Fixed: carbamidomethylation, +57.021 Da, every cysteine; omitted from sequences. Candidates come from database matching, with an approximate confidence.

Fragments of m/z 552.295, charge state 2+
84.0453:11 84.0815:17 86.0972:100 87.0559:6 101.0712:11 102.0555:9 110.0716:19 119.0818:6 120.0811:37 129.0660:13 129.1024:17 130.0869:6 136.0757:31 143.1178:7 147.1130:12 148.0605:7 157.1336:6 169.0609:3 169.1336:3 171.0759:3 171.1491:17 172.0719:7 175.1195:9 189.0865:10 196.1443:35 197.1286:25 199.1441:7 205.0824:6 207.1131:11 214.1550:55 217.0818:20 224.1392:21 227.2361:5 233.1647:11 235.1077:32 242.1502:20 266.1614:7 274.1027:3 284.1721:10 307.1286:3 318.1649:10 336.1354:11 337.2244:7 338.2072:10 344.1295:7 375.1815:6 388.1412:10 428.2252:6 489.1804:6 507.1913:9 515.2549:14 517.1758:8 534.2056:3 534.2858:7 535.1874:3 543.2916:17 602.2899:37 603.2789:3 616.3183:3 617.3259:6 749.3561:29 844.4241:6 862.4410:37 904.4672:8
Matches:
1) QILFSSGSHK (prob. 0.99)
Elemental formula: C49H78N14O15; Calculated mass: 1102.5771 Da; Matched intensity: 61%; Bond coverage: 7 of 9; Taxon: Myxococcus xanthus; Observed mass: 1102.575 Da; Residues the ladder does not order: Q1-I2, G7-S8
Explained peaks: 86.0972 -> imm. L/I; 214.1550 -> a2; 120.0811 -> imm. F; 862.4410 -> y8; 602.2899 -> y6; 235.1077 -> int. FS; 749.3561 -> y7; 224.1392 -> b2-H2O; 242.1502 -> b2; 110.0716 -> imm. H; 543.2916 -> p-H2O++; 129.1024 -> y1-H2O; 84.0815 -> imm. K-NH3; 515.2549 -> y5; 147.1130 -> y1; 101.0712 -> a1; 207.1131 -> int. FS-CO; 84.0453 -> imm. Q-NH3; 284.1721 -> y2; 338.2072 -> b3-NH3; 337.2244 -> b3-H2O; 266.1614 -> y2-H2O; 428.2252 -> y4; 375.1815 -> y7++; 844.4241 -> y8-H2O; 130.0869 -> y1-NH3

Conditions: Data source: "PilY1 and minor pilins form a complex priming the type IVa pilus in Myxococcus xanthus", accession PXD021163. Origin (species): Myxococcus xanthus DK 1622. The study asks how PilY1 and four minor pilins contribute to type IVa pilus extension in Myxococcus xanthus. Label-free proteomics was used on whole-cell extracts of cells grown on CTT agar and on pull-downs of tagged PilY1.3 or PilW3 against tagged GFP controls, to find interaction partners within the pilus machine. Conditions of this sample: strain: DK1622 derivative. The sample was digested using trypsin. Data were collected on Q Exactive.